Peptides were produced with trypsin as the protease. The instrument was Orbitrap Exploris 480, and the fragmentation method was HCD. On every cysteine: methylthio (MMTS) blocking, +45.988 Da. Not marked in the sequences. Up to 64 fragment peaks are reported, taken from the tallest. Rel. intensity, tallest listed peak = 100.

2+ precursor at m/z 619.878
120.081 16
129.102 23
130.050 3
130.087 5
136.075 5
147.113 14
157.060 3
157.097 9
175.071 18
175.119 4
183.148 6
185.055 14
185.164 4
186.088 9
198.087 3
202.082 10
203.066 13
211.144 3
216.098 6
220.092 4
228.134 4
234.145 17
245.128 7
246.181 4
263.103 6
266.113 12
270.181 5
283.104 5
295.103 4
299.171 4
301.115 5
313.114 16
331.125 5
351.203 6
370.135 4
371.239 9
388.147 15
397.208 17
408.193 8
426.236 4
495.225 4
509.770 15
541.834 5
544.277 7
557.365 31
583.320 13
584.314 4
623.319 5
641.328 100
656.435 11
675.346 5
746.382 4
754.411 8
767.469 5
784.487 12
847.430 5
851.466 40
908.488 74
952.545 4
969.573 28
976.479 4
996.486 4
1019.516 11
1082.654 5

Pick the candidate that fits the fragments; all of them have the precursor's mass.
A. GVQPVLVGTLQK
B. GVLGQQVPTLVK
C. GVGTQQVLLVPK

B, i.e. GVLGQQVPTLVK. Matches among the b and y ions: 4 for A, 11 for B and 4 for C.

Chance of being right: 99%
Identified fragments: 129.10: a2 | 130.09: y1-NH3 | 147.11: y1 | 157.10: b2 | 246.18: y2 | 270.18: b3 | 299.17: int. LGQ | 426.24: int. QVPT | 541.83: y10 2+ | 557.37: y5 | 583.32: b6 | 656.44: y6 | 767.47: y7-NH3 | 784.49: y7 | 952.55: y9-NH3 | 969.57: y9 | 1082.65: y10
Likely co-fragmented peptide: DSQGPLPFYSK [z=2] - 203.07: b2 | 234.15: y2 | 331.13: b3 | 388.15: b4 | 397.21: y3 | 544.28: y4 | 641.33: y5 | 754.41: y6 | 851.47: y7 | 908.49: y8